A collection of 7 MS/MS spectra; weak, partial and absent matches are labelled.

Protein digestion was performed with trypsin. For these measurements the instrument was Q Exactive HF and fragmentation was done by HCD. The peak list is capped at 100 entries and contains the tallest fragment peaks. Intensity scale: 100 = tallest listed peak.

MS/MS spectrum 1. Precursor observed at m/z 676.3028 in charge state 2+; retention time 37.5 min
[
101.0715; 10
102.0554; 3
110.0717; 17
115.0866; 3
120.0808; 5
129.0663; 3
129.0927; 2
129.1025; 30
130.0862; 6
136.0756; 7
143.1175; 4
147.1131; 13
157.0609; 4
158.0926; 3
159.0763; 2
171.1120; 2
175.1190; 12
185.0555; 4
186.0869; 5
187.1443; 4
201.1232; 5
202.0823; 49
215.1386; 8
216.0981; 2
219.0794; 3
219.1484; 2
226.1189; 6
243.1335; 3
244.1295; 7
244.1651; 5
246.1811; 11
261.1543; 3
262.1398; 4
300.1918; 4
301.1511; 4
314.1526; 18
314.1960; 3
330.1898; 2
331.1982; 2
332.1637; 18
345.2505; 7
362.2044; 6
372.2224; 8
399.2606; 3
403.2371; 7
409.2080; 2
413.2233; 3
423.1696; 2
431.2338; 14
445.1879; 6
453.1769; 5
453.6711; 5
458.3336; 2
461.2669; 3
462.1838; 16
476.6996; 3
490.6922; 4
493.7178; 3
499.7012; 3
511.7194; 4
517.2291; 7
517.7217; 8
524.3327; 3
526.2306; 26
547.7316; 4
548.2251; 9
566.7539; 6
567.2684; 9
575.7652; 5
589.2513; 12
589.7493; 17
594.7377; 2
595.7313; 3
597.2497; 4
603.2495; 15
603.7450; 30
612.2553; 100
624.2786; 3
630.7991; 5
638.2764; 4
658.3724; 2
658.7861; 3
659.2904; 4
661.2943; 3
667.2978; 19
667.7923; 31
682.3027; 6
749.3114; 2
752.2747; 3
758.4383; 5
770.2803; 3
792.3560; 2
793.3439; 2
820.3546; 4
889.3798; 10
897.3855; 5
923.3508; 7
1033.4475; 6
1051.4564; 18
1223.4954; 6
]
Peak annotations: y1 = 147.1131; y3 = 372.2224; y6 = 770.2803; y9 = 1051.4564; y9++ = 526.2306; y10++ = 575.7652; b2 = 202.0823; b3 = 301.1511; b7 = 749.3114; b8 = 820.3546; y1-H2O = 129.1025; y1-NH3 = 130.0862; y6-H2O = 752.2747; y9-H2O = 1033.4475; y9-H2O++ = 517.2291; y9-NH3++ = 517.7217; y10-H2O++ = 566.7539; y11-NH3++ = 624.2786; b2-NH3 = 185.0555; a8 = 792.3560; parent-H2O++ = 667.2978; parent-NH3++ = 667.7923; Imm-Q = 101.0715
First choice: SNVPALEAC(cam)PQK and a calcium ion in place of two protons (+37.947 Da), position not fixed by the fragments
Probability correct: 0.90

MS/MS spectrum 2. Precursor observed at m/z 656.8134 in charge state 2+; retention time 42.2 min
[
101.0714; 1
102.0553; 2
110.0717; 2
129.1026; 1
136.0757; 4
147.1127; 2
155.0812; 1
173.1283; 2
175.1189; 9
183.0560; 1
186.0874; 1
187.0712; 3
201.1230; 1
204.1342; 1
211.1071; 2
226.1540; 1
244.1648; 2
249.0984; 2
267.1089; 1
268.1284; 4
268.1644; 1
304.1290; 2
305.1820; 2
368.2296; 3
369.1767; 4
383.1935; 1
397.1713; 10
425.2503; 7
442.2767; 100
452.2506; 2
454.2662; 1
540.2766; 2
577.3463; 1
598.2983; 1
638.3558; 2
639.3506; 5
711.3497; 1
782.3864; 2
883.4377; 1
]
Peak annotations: y1 = 147.1127; y2 = 204.1342; y3 = 305.1820; y4 = 452.2506; y6 = 711.3497; y7 = 782.3864; y8 = 883.4377; b2 = 201.1230; y1-H2O = 129.1026; a2 = 173.1283
First choice: LSN(deam)NTAC(cam)VFTGK
Probability correct: 0.45
Competing matches: LSNN(deam)TAC(cam)VFTGK, 0.45

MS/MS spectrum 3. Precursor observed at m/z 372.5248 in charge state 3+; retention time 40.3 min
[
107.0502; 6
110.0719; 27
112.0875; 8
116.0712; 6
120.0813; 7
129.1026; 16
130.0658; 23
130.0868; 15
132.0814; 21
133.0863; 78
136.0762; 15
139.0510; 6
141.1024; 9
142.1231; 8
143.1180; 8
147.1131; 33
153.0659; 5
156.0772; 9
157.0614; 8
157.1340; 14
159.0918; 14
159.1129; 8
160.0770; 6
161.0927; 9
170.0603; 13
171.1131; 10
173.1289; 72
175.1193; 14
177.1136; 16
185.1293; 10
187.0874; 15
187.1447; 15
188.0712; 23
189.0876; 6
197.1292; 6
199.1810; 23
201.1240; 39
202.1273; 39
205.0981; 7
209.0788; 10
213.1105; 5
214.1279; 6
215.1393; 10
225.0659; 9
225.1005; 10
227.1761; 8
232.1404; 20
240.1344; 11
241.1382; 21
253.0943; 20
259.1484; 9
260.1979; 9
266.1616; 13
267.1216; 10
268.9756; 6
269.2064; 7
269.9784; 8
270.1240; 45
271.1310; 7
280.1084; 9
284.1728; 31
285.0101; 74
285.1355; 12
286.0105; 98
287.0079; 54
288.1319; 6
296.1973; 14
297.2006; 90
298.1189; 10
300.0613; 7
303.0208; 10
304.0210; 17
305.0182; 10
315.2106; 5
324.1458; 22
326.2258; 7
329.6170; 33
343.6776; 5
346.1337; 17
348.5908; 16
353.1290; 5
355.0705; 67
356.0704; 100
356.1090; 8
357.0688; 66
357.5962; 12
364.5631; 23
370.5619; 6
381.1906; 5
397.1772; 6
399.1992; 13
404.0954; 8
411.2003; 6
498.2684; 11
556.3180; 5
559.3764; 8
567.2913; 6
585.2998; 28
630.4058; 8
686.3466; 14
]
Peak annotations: y1 = 147.1131; y2 = 284.1728; y3 = 399.1992; y4 = 498.2684; y5 = 585.2998; y6 = 686.3466; y6++ = 343.6776; y1-H2O = 129.1026; y1-NH3 = 130.0868; y2-H2O = 266.1616; y3-H2O = 381.1906; y5-H2O = 567.2913; b2-H2O = 298.1189; b3-H2O = 411.2003; a2 = 288.1319; Imm-H = 110.0719; Imm-W = 159.0918
First choice: EWLTSVDHK picked at isotope +1
Probability correct: 0.90
Cleavages seen: 6 of 8

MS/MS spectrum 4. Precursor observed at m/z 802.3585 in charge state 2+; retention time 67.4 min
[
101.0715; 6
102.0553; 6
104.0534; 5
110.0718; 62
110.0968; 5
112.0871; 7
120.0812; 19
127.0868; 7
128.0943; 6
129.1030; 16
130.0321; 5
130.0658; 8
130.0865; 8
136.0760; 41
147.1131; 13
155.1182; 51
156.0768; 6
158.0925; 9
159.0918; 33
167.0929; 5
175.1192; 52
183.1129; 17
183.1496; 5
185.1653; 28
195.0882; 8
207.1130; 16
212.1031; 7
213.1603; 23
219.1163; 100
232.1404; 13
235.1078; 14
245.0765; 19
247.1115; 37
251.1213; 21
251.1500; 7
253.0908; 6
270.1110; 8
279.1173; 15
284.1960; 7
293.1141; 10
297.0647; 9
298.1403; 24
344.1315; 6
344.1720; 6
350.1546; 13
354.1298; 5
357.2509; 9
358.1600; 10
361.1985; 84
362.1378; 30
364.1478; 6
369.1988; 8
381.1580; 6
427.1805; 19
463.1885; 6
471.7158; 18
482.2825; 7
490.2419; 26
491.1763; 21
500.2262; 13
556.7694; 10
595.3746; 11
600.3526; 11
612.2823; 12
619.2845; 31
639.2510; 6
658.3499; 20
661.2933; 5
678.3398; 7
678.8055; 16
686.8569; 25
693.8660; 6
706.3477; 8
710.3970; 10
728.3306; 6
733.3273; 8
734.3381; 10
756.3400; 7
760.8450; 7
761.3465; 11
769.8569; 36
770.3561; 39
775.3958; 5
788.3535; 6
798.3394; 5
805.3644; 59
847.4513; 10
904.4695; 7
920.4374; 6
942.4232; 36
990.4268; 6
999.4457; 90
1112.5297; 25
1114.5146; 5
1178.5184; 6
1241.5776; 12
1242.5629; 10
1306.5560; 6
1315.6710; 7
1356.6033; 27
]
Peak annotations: y1 = 175.1192; y2 = 361.1985; y3 = 490.2419; y4 = 619.2845; y5 = 805.3644; y6 = 942.4232; y6++ = 471.7158; y7 = 999.4457; y7++ = 500.2262; y8 = 1112.5297; y8++ = 556.7694; y9 = 1241.5776; y10 = 1356.6033; y10++ = 678.8055; y11++ = 728.3306; b2 = 247.1115; b3 = 362.1378; b4 = 491.1763; b6 = 661.2933; b7 = 798.3394; y1-NH3 = 158.0925; y2-NH3 = 344.1720; y9-H2O++ = 612.2823; b2-CH4SO = 183.1129; b3-CH4SO = 298.1403; b3-H2O = 344.1315; b4-CH4SO = 427.1805; b10-CH4SO = 1178.5184; a2 = 219.1163; a4 = 463.1885; a7 = 770.3561; parent-CH4SO++ = 769.8569; int(GH-CO) = 167.0929; int(GH) = 195.0882; int(DE) = 245.0765; int(DEL) = 358.1600; Imm-E = 102.0553; Imm-M = 104.0534; Imm-H = 110.0718; Imm-R-NH3 = 112.0871; Imm-W = 159.0918
First choice: M(ox)VDELGHWEEWR picked at isotope +1
Probability correct: 0.99
Cleavages seen: 11 of 11

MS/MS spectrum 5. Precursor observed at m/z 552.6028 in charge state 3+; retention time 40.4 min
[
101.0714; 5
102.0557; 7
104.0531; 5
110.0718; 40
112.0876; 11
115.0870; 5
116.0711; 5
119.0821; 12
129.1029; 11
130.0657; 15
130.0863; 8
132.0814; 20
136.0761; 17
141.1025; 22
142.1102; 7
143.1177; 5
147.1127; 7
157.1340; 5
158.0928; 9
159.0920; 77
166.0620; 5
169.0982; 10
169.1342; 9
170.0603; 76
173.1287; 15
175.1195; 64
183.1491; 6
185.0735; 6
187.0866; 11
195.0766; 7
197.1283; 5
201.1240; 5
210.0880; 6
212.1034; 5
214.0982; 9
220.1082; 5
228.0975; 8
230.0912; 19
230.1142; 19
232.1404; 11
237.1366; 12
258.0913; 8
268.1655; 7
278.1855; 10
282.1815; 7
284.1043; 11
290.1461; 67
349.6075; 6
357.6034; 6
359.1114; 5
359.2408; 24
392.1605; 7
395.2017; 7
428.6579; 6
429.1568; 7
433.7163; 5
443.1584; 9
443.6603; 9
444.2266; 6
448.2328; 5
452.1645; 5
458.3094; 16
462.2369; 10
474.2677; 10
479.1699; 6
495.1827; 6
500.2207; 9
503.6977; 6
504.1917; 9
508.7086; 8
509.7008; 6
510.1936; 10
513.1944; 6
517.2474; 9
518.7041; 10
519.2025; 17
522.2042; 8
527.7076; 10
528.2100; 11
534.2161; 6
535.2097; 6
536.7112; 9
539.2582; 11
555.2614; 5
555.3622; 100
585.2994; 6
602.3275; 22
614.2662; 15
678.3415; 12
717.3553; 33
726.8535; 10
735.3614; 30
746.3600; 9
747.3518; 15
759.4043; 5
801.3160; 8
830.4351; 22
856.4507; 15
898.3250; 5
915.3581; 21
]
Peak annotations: y1 = 175.1195; y3 = 359.2408; y4 = 458.3094; y5 = 555.3622; y5++ = 278.1855; y8 = 856.4507; y12++ = 678.3415; y13++ = 735.3614; y1-NH3 = 158.0928; y13-NH3++ = 726.8535; b2-NH3 = 284.1043; b6-NH3++ = 392.1605; int(PVA) = 268.1655; int(NNRN(deam)) = 500.2207; Imm-E = 102.0557; Imm-R-NH3 = 112.0876; Imm-W = 159.0920
First choice: WNNNRN(deam)GEDPVAIR
Probability correct: 0.65
Competing matches: WNNN(deam)RNGEDPVAIR, 0.05

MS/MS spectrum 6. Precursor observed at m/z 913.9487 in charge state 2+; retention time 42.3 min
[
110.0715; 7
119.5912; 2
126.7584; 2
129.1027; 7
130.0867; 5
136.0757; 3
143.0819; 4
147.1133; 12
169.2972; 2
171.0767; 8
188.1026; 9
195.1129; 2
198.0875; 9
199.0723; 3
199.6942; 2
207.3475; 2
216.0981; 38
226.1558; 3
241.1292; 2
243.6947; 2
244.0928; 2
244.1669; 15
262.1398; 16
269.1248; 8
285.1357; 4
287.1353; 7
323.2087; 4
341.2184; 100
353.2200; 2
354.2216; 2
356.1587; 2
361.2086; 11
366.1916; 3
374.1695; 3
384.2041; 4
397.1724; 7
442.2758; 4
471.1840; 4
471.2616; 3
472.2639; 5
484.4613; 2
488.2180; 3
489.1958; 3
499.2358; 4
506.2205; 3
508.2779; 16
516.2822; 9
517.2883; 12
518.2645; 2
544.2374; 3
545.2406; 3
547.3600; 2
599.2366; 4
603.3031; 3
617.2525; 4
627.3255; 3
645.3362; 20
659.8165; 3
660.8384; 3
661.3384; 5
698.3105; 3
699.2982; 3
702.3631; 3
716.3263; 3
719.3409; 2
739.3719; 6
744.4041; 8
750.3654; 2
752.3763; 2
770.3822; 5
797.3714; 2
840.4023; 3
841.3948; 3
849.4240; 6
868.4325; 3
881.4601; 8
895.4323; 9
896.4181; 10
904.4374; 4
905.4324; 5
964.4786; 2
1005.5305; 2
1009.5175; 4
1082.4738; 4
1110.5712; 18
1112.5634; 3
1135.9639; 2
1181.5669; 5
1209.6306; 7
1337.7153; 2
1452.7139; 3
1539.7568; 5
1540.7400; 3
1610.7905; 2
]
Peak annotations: y1 = 147.1133; y2 = 262.1398; y3 = 361.2086; y4 = 508.2779; y5 = 645.3362; y6 = 744.4041; y7 = 881.4601; y8 = 1009.5175; y9 = 1110.5712; y10 = 1209.6306; y11 = 1337.7153; y12 = 1452.7139; y13 = 1539.7568; y13++ = 770.3822; y14 = 1610.7905; b2 = 216.0981; b3 = 287.1353; b4 = 374.1695; b5 = 489.1958; b6 = 617.2525; b7 = 716.3263; b10 = 1082.4738; b11 = 1181.5669; b12++ = 659.8165; b15++ = 840.4023; y1-H2O = 129.1027; y1-NH3 = 130.0867; y5-H2O = 627.3255; y11-NH3++ = 660.8384; b2-H2O = 198.0875; b2-NH3 = 199.0723; b3-H2O = 269.1248; b4-H2O = 356.1587; b5-H2O = 471.1840; b6-H2O = 599.2366; b7-H2O = 698.3105; b7-NH3 = 699.2982; a2 = 188.1026; parent-H2O++ = 904.4374; int(DQ) = 244.0928; int(HF) = 285.1357; int(VHF) = 384.2041; Imm-H = 110.0715; y11-NH3++ isotope = 661.3384
First choice: NTASDQVTQHVHFVDK picked at isotope +1
Probability correct: 0.99
Cleavages seen: 14 of 15

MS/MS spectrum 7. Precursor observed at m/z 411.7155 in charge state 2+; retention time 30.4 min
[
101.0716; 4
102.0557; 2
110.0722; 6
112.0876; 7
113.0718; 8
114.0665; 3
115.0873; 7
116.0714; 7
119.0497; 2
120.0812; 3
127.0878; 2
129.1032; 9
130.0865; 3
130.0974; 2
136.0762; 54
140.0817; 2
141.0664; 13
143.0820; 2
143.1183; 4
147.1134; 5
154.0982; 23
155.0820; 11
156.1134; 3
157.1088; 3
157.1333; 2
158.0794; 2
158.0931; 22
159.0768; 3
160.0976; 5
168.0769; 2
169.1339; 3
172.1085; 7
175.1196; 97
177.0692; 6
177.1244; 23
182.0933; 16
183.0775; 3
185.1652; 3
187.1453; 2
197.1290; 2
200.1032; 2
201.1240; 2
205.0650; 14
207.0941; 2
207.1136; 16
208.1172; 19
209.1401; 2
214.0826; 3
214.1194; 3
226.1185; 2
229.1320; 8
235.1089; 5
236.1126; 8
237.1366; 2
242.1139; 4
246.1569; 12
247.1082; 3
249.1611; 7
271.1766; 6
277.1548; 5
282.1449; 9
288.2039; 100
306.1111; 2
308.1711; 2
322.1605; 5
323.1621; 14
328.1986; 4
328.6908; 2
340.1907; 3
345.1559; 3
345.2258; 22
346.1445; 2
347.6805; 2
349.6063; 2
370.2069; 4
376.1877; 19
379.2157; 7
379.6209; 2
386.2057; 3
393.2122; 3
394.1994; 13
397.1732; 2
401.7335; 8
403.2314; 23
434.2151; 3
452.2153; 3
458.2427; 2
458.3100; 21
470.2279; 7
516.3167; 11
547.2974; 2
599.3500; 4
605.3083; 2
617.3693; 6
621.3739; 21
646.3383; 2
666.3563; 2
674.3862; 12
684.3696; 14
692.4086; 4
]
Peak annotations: y1 = 175.1196; y2 = 288.2039; y3 = 403.2314; y4 = 516.3167; y5 = 617.3693; y6 = 674.3862; b2 = 205.0650; b3 = 306.1111; y1-H2O = 157.1088; y1-NH3 = 158.0931; y2-NH3 = 271.1766; y3-NH3 = 386.2057; y5-H2O = 599.3500; y6-H2O++ = 328.6908; b2-CH4SO = 141.0664; b3-CH4SO = 242.1139; b5-CH4SO = 470.2279; a2 = 177.0692; parent-CH4SO++ = 379.2157; Imm-R-NH3 = 112.0876
First choice: M(ox)GTIDLR picked at isotope +1
Probability correct: 0.99
Cleavages seen: 6 of 6